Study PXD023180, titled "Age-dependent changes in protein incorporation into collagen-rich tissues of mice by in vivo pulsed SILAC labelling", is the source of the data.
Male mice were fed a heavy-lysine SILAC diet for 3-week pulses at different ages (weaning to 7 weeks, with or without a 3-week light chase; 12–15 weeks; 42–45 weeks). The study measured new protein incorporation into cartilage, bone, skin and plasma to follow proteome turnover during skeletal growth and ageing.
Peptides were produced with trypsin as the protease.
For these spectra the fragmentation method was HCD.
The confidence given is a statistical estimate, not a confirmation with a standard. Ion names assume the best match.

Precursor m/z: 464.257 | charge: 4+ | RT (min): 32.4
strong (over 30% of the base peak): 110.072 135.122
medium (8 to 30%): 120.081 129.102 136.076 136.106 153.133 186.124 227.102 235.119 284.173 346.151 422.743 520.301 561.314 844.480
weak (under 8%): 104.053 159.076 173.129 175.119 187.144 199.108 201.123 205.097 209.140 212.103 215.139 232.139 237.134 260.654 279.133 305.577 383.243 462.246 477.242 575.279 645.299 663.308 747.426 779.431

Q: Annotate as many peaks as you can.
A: y1 = 153.133; y2 = 284.173; y3 = 383.243; y4 = 520.301; y4²⁺ = 260.654; y6 = 747.426; y7 = 844.480; y7²⁺ = 422.743; b2 = 235.119; b4 = 477.242; b6 = 663.308; y1-H2O = 135.122; y1-NH3 = 136.106; b3-H2O = 346.151; b6-H2O = 645.299; internal-PE-CO = 199.108; internal-HV-CO = 209.140; internal-PN = 212.103; internal-PE = 227.102; internal-HV = 237.134; internal-PNLH = 462.246; internal-PNLHV = 561.314; immonium M = 104.053; immonium H = 110.072

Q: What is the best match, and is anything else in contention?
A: HPELADK[+6.0201]NVPNLHVMK[+6.0201]
Probability: 99%

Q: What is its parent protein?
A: Small ribosomal subunit protein eS10 (Rps10, P63325), residues 32 to 47; number of other genes with the same peptide: 1.

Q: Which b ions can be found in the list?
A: b2, b4 and b6.

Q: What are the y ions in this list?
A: y1, y2, y3, y4, y6 and y7.